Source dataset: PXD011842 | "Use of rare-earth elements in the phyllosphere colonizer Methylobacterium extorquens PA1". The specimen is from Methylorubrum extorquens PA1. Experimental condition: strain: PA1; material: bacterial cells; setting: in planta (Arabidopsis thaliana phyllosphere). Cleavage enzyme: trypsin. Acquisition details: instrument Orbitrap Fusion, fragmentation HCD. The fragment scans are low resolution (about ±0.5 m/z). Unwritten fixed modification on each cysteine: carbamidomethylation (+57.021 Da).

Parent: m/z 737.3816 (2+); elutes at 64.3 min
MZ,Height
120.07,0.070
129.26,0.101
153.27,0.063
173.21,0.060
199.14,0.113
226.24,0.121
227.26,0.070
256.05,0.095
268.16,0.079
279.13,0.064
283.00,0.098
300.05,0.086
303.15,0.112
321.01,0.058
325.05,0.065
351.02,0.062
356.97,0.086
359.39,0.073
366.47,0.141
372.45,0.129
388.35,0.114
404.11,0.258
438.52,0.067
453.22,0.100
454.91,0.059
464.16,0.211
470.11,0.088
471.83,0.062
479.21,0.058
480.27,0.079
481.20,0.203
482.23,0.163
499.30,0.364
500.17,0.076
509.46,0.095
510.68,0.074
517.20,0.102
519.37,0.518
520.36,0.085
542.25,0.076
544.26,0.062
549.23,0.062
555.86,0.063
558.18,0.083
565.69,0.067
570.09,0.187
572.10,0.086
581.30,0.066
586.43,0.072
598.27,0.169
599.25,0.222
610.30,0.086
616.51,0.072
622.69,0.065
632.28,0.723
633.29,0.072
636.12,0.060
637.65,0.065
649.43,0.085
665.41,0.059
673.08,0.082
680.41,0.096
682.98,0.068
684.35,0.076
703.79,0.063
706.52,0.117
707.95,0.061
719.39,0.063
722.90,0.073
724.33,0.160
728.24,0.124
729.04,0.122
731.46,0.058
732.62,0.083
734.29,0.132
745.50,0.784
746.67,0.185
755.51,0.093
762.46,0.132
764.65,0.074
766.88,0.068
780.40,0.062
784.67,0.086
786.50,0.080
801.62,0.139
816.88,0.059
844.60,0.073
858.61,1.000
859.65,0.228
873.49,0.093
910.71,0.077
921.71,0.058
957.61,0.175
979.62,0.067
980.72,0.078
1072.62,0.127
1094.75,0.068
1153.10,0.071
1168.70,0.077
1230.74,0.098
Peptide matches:
1. ENGTDVLLIDTAGR | 0.99
PTMs: none; Calculated mass: 1472.7471 Da; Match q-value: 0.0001; Protein: Signal recognition particle receptor FtsY (ftsY, A0AAX3W9C2); Residues: 363-376; Observed mass: 1472.749 Da; Residues whose order the peaks leave open: G3-T4, A12-R14
Peak labels: y(8) = 858.61, y(7) = 745.50, y(6) = 632.28, y(5) = 519.37, b(5)-H2O = 499.30, y(4) = 404.11, y(8) M+1 = 859.65, b(6)-NH3 = 599.25, y(7) M+1 = 746.67, y(9) = 957.61, b(6)-H2O = 598.27, y(10) = 1072.62, b(2)-H2O = 226.24, y(3) = 303.15, b(5) = 517.20, b(3)-H2O = 283.00, y(12) = 1230.74, y(5) M+1 = 520.36, y(13)++ = 673.08, y(6) M+1 = 633.29